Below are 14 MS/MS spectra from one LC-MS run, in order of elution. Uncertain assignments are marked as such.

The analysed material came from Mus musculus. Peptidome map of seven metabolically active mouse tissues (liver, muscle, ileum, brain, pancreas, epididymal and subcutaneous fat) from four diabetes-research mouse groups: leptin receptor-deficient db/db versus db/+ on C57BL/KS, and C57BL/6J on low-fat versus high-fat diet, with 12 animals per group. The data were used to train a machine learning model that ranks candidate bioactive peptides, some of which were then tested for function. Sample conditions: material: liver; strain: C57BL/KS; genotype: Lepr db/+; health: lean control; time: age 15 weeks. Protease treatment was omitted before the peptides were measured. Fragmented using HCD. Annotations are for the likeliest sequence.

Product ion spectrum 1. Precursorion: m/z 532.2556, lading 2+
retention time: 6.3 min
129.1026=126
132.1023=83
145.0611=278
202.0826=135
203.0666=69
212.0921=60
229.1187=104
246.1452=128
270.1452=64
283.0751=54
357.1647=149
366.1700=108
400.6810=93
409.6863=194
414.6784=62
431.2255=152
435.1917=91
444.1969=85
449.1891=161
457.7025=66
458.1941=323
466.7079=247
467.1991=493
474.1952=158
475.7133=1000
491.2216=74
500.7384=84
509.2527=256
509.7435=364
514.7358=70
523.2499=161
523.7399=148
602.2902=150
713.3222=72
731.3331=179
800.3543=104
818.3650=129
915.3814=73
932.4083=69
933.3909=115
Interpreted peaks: 132.1023 = y1 +I, 246.1452 = y2 +N, 431.2255 = y7^2, 203.0666 = b2 +SD, 474.1952 = b4 +RD, 602.2902 = b5 +K, 731.3331 = b6 +E, 366.1700 = b6^2, 818.3650 = b7 +S, 409.6863 = b7^2, 932.4083 = b8 +N, 466.7079 = b8^2, 229.1187 = y2-NH3, 713.3222 = b6-H2O, 357.1647 = b6-H2O^2, 800.3543 = b7-H2O, 400.6810 = b7-H2O^2, 915.3814 = b8-NH3, 457.7025 = b8-H2O^2, 458.1941 = b8-NH3^2, 523.2499 = p-H2O^2, 523.7399 = p-NH3^2, 202.0826 = SN internal
Candidates:
* SDRDKESNI, confident, 99%
Calculated mass: 1062.4942 Da
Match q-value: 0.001
Source protein: Monocarboxylate transporter 2 (Slc16a7, O70451)
Precursor neutral mass: 1062.497 Da
Stretches of unproven order: S1-D2, R3-D4

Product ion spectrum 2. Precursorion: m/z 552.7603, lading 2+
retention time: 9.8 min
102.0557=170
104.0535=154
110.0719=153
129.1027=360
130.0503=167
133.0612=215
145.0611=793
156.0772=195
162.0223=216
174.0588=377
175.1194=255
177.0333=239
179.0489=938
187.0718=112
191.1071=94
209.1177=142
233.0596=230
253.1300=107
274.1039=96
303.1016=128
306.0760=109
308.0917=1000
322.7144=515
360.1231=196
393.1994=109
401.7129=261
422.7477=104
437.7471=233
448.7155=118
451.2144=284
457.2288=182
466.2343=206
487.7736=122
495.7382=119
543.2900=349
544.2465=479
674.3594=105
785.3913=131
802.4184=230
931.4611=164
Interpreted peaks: 133.0612 = y1 +N, 674.3594 = y6, 802.4184 = y8 +GA, 401.7129 = y8^2, 931.4611 = y9 +E, 466.2343 = y9^2, 174.0588 = b1 +[+42.0106]-M, 303.1016 = b2 +E, 360.1231 = b3 +G, 451.2144 = b8^2, 187.0718 = y2-NH3, 785.3913 = y8-NH3, 393.1994 = y8-NH3^2, 457.2288 = y9-H2O^2, 544.2465 = p-NH3^2, 102.0557 = E immonium, 104.0535 = M immonium
Candidates:
* [+42.0106]-MEGAKRADAN, confident, 99%
Calculated mass: 1103.5030 Da
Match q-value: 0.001
Source protein: Exosome complex component RRP46 (Exosc5, Q9CRA8)
Precursor neutral mass: 1103.506 Da
Stretches of unproven order: K5-D8

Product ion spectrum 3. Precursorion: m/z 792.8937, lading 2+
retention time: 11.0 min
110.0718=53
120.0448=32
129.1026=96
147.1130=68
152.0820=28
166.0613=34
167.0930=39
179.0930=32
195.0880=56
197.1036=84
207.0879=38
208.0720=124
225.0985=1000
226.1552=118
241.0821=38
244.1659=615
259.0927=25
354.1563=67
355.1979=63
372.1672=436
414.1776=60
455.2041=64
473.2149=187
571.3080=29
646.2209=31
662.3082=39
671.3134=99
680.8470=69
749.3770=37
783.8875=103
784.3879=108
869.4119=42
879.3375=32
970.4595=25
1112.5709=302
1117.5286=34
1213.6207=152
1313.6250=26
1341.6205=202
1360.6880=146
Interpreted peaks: 147.1130 = y1 +K, 244.1659 = y2 +P, 571.3080 = y5 +PTE, 1112.5709 = y10, 1213.6207 = y11 +T, 1360.6880 = y12 +F, 680.8470 = y12^2, 749.3770 = y13^2 +H, 225.0985 = b2 +SH, 372.1672 = b3 +F, 473.2149 = b4 +T, 1341.6205 = b12, 671.3134 = b12^2, 129.1026 = y1-H2O, 226.1552 = y2-H2O, 355.1979 = y3-H2O, 207.0879 = b2-H2O, 354.1563 = b3-H2O, 455.2041 = b4-H2O, 662.3082 = b12-H2O^2, 197.1036 = a2, 1313.6250 = a12, 783.8875 = p-H2O^2, 110.0718 = H immonium, 784.3879 = p-H2O^2+i
Candidates:
* SHFTPNSRSPTEPK, confident, 99%
Calculated mass: 1583.7692 Da
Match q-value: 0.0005
Source protein: Homogentisate 1,2-dioxygenase (Hgd, O09173)
Precursor neutral mass: 1583.773 Da
Stretches of unproven order: P5-S9, P10-E12

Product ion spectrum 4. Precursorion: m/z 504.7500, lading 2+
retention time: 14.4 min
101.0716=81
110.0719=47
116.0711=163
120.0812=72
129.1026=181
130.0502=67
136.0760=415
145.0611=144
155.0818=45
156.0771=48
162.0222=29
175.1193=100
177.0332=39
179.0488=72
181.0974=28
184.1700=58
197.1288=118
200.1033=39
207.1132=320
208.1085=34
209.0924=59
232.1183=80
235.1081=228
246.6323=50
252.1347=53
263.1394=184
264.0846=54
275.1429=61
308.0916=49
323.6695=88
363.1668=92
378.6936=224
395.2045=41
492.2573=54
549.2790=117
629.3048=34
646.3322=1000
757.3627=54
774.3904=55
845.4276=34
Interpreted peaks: 175.1193 = y1 +R, 395.2045 = y3 +GY, 492.2573 = y4 +P, 246.6323 = y4^2, 549.2790 = y5 +G, 275.1429 = y5^2, 646.3322 = y6 +P, 323.6695 = y6^2, 774.3904 = y7 +Q, 845.4276 = y8 +A, 235.1081 = b2 +YA, 363.1668 = b3 +Q, 629.3048 = y6-NH3, 757.3627 = y7-NH3, 207.1132 = a2, 155.0818 = PG internal, 200.1033 = AQ internal, 252.1347 = PGP internal, 101.0716 = Q immonium, 136.0760 = Y immonium
Candidates:
* YAQPGPGYR, confident, 99%
Calculated mass: 1007.4825 Da
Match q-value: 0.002
Source protein: TFG protein (Tfg, Q9Z1A1)
Precursor neutral mass: 1007.485 Da
Stretches of unproven order: G7-Y8

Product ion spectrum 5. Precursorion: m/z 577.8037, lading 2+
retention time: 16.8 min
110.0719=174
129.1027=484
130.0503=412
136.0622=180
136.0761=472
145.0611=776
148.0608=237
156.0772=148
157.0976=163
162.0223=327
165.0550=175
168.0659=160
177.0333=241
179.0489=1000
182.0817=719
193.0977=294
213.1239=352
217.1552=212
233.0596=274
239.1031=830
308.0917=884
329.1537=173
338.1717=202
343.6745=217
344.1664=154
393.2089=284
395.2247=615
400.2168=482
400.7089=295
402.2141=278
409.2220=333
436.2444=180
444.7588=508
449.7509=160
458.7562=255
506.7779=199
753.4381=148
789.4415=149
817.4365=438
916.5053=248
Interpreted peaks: 182.0817 = y1 +Y, 239.1031 = y2 +G, 338.1717 = y3 +V, 817.4365 = b7, 409.2220 = b7^2, 916.5053 = b8 +V, 458.7562 = b8^2, 343.6745 = b6-H2O^2, 344.1664 = b6-NH3^2, 753.4381 = b7-CH4SO, 400.2168 = b7-H2O^2, 400.7089 = b7-NH3^2, 449.7509 = b8-H2O^2, 789.4415 = a7, 136.0761 = Y immonium
Candidates:
* RKGM[+15.9949]NTLVGY, fairly confident, 90%
Calculated mass: 1153.5914 Da
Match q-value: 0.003
Source protein: Cytochrome c oxidase subunit 5A, mitochondrial (Cox5a, P12787)
Precursor neutral mass: 1153.593 Da
Stretches of unproven order: R1-L7

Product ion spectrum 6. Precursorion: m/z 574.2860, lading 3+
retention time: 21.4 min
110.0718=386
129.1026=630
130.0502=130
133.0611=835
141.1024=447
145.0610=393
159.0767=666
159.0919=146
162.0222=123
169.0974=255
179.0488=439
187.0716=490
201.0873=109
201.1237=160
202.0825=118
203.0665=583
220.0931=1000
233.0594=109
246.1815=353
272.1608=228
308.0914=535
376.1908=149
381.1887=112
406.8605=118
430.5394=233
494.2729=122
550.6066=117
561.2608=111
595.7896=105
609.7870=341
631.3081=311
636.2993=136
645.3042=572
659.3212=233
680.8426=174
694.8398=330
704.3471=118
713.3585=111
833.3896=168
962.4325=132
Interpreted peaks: 133.0611 = y1 +N, 220.0931 = y2 +S, 713.3585 = y7, 550.6066 = y15^3, 169.0974 = b2 +AP, 645.3042 = b12^2, 694.8398 = b13^2 +V, 202.0825 = y2-H2O, 203.0665 = y2-NH3, 636.2993 = b12-H2O^2, 141.1024 = a2, 145.0610 = SG internal, 159.0767 = GT internal, 201.1237 = IS internal, 381.1887 = SGHV internal, 110.0718 = H immonium, 159.0919 = W immonium
Candidates:
* APGTKHETWSGHVISN, fairly confident, 90%
Calculated mass: 1719.8329 Da
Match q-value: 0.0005
Source protein: Calcium-regulated heat stable protein 1 (Carhsp1, Q9CR86)
Precursor neutral mass: 1719.836 Da
Stretches of unproven order: G3-W9, S10-H12

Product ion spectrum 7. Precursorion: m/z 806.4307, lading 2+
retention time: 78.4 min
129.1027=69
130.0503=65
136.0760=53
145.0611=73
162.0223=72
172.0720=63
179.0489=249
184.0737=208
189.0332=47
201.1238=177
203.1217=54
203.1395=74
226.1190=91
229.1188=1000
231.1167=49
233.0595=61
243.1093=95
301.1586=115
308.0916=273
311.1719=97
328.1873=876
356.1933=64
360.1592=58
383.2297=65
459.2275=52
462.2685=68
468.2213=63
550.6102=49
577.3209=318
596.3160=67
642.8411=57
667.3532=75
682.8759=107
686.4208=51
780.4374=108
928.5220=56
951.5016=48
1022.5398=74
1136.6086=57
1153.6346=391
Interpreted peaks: 203.1395 = y2 +AL, 686.4208 = y7, 928.5220 = y9 +NQ, 1153.6346 = y11 +PQ, 577.3209 = y11^2, 642.8411 = y12^2 +M, 229.1188 = b2 +VE, 328.1873 = b3 +V, 459.2275 = b4 +M, 356.1933 = y4-H2O, 1136.6086 = y11-NH3, 201.1238 = a2, 172.0720 = GN internal, 203.1217 = VM-CO internal, 226.1190 = PQ internal, 231.1167 = VM internal, 243.1093 = QN internal, 360.1592 = EVM internal, 468.2213 = PQNQ internal, 596.3160 = PQNQK internal, 667.3532 = PQNQKA internal
Candidates:
* VEVMPQNQKAIGNAL, fairly confident, 90%
Calculated mass: 1610.8450 Da
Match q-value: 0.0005
Source protein: ATP synthase peripheral stalk subunit d, mitochondrial (Atp5pd, Q9DCX2)
Precursor neutral mass: 1610.847 Da
Stretches of unproven order: V1-E2, P5-Q6, N7-Q8, K9-N13, A14-L15

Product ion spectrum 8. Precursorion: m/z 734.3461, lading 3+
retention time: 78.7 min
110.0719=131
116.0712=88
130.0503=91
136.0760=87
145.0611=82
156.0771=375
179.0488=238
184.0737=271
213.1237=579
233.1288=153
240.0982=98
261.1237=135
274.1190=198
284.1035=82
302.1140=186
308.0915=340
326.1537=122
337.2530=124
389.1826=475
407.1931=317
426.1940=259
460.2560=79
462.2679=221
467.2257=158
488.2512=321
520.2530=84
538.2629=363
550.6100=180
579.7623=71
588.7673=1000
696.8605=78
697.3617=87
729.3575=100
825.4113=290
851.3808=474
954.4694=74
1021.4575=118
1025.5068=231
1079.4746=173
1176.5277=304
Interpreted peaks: 156.0771 = y1 +H, 851.3808 = y8, 426.1940 = y8^2, 1079.4746 = y10 +PM, 1176.5277 = y11 +P, 588.7673 = y11^2, 261.1237 = b2 +PY, 389.1826 = b3 +Q, 488.2512 = b4 +V, 729.3575 = b7 +PSG, 954.4694 = b10 +PAG, 1025.5068 = b11 +A, 579.7623 = y11-H2O^2, 233.1288 = a2, 460.2560 = a4, 145.0611 = SG internal, 326.1537 = PPM internal, 467.2257 = PSGPAG internal, 110.0719 = H immonium, 136.0760 = Y immonium
Candidates:
* PYQVPSGPAGAPPMPGGPHSYH, fairly confident, 90%
Calculated mass: 2200.0160 Da
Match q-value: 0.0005
Source protein: MAPK-interacting and spindle-stabilizing protein-like (Mapk1ip1l, Q8BH93)
Precursor neutral mass: 2200.016 Da
Stretches of unproven order: P1-Y2, P5-G7, P8-G10, P13-M14, P15-Y21

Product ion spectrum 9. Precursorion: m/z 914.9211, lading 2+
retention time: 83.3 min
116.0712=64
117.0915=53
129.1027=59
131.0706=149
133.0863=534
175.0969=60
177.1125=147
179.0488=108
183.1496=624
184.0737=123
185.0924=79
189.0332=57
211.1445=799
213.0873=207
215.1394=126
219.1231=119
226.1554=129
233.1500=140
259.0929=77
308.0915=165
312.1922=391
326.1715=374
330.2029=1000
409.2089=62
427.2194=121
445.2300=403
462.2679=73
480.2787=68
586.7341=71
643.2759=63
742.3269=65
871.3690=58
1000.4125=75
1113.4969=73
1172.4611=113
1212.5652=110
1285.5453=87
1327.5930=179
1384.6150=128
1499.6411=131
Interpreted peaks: 233.1500 = y2 +LT, 330.2029 = y3 +P, 445.2300 = y4 +D, 1172.4611 = b10, 586.7341 = b10^2, 1285.5453 = b11 +L, 643.2759 = b11^2, 1384.6150 = b12 +V, 1499.6411 = b13 +D, 215.1394 = y2-H2O, 312.1922 = y3-H2O, 427.2194 = y4-H2O, 326.1715 = DPL internal, 742.3269 = PKEEEE internal
Candidates:
* GDPKEEEEEELVDPLT, fairly confident, 90%
Calculated mass: 1827.8262 Da
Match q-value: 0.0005
Source protein: Cytochrome b-c1 complex subunit 6, mitochondrial (Uqcrh, P99028)
Precursor neutral mass: 1827.828 Da
Stretches of unproven order: G1-E10, L15-T16

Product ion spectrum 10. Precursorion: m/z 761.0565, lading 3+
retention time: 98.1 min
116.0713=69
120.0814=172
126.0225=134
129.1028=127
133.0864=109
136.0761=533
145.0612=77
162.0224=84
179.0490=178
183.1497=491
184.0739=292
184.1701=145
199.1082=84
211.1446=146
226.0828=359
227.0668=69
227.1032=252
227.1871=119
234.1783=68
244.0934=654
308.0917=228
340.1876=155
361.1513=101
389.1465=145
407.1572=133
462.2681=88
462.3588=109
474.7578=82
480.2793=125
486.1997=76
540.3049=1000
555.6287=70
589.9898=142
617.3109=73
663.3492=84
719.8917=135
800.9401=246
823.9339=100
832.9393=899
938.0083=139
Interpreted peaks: 617.3109 = y5, 663.3492 = y12^2, 719.8917 = y13^2 +L, 832.9393 = y15^2 +PE, 938.0083 = y17^2 +PI, 244.0934 = b2 +EN, 407.1572 = b3 +Y, 800.9401 = y15-CH4SO^2, 823.9339 = y15-H2O^2, 226.0828 = b2-H2O, 227.0668 = b2-NH3, 389.1465 = b3-H2O, 486.1997 = b4-H2O, 183.1497 = PI-CO internal, 199.1082 = PE-CO internal, 211.1446 = PI internal, 227.1032 = PE internal, 340.1876 = IPE internal, 136.0761 = Y immonium
Candidates:
* ENYPIPELGPNDVLLKM[+15.9949]HSV, fairly confident, 90%
Calculated mass: 2280.1460 Da
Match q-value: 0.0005
Source protein: Sorbitol dehydrogenase (Sord, Q64442)
Precursor neutral mass: 2280.148 Da
Stretches of unproven order: E1-N2, P4-I5, P6-E7, G9-L15, K16-V20

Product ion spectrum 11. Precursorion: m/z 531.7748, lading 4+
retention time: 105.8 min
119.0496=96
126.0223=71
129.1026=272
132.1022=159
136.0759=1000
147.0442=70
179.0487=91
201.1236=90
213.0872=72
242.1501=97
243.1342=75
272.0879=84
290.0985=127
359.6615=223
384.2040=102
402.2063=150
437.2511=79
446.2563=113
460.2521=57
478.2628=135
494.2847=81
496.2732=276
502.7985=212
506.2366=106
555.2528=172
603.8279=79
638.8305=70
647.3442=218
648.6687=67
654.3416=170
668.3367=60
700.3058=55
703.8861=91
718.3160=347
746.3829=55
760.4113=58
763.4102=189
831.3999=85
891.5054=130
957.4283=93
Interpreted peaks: 132.1022 = y1 +L, 478.2628 = y4 +FAQ, 763.4102 = y6 +ER, 891.5054 = y7 +K, 446.2563 = y7^2, 502.7985 = y8^2 +I, 603.8279 = y10^2 +SD, 647.3442 = y11^2 +S, 703.8861 = y12^2 +L, 654.3416 = y17^3, 506.2366 = b4, 718.3160 = b6 +PD, 359.6615 = b6^2, 831.3999 = b7 +L, 242.1501 = y2-H2O, 243.1342 = y2-NH3, 460.2521 = y4-H2O, 746.3829 = y6-NH3, 437.2511 = y7-H2O^2, 494.2847 = y8-NH3^2, 638.8305 = y11-NH3^2, 700.3058 = b6-H2O, 201.1236 = LS internal, 213.0872 = PD internal, 272.0879 = SSD-H2O internal, 290.0985 = SSD internal, 136.0759 = Y immonium
Candidates:
* YGREPDLSSDIKERFAQL, confident, 99%
Calculated mass: 2123.0647 Da
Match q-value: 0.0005
Precursor neutral mass: 2123.070 Da
Stretches of unproven order: G2-E4, P5-D6, S9-D10, E13-R14, F15-Q17

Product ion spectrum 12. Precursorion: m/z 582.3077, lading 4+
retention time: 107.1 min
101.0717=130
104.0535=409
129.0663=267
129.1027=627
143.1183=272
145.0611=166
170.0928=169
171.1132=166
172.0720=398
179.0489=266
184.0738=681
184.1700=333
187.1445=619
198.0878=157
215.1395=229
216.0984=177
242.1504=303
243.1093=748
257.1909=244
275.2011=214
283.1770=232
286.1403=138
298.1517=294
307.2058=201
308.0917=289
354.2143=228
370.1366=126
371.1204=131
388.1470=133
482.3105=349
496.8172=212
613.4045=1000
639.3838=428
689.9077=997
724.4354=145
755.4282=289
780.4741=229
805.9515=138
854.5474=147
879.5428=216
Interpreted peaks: 780.4741 = y6, 879.5428 = y7 +V, 496.8172 = y8^2 +I, 639.3838 = y11^2 +LGD, 689.9077 = y12^2 +T, 755.4282 = y13^2 +M, 805.9515 = y14^2 +T, 172.0720 = b2 +NG, 388.1470 = b4 +DT, 129.1027 = y1-H2O, 370.1366 = b4-H2O, 371.1204 = b4-NH3, 286.1403 = LGD internal, 104.0535 = M immonium
Candidates:
* NGDTITNTMTLGDIVYKRVSK, fairly confident, 90%
Calculated mass: 2325.1998 Da
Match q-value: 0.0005
Source protein: Fatty acid-binding protein, liver (Fabp1, P12710)
Precursor neutral mass: 2325.202 Da
Stretches of unproven order: N1-G2, D3-T4, I5-N7, L11-D13, Y16-K21

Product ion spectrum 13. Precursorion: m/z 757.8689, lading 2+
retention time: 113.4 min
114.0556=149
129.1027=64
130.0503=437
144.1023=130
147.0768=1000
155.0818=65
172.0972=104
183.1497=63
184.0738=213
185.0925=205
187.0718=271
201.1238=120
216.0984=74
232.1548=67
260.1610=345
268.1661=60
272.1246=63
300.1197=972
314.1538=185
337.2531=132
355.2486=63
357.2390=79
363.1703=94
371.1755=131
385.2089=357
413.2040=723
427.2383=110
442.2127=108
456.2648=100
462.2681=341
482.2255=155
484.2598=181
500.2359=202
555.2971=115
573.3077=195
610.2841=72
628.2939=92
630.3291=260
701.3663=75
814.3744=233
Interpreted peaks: 147.0768 = y1 +Q, 260.1610 = y2 +L, 363.1703 = y3 +C, 573.3077 = y5 +PL, 630.3291 = y6 +G, 701.3663 = y7 +A, 114.0556 = b1 +[+42.0106]-A, 185.0925 = b2 +A, 300.1197 = b3 +D, 413.2040 = b4 +I, 500.2359 = b5 +S, 628.2939 = b6 +Q, 814.3744 = b7 +W, 130.0503 = y1-NH3, 482.2255 = b5-H2O, 610.2841 = b6-H2O, 272.1246 = a3, 385.2089 = a4, 155.0818 = GP internal, 187.0718 = AD internal, 201.1238 = IS internal, 216.0984 = SQ internal, 268.1661 = GPL internal, 314.1538 = PLC internal, 371.1755 = GPLC internal, 427.2383 = PLCL internal
Candidates:
* [+42.0106]-AADISQWAGPLCLQ, confident, 99%
Calculated mass: 1513.7235 Da
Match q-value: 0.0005
Source protein: Phosphatidylethanolamine-binding protein 1 (Pebp1, P70296)
Precursor neutral mass: 1513.723 Da
Stretches of unproven order: P10-L11

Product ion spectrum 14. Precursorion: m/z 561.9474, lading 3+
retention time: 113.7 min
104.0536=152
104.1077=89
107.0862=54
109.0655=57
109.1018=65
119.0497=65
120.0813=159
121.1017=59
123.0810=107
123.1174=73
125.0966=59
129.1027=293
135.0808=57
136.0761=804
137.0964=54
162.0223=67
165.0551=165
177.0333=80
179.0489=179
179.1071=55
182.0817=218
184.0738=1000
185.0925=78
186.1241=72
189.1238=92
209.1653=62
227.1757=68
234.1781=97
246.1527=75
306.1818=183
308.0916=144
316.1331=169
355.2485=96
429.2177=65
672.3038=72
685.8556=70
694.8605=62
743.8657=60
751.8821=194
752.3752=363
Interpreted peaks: 182.0817 = y1 +Y, 186.1241 = b2 +KG, 694.8605 = b12^2, 751.8821 = b13^2 +N, 685.8556 = b12-H2O^2, 120.0813 = F immonium, 136.0761 = Y immonium
Candidates:
* KGFGKDGFRFFTNY, tentative, 60%
Precursor neutral mass: 1682.820 Da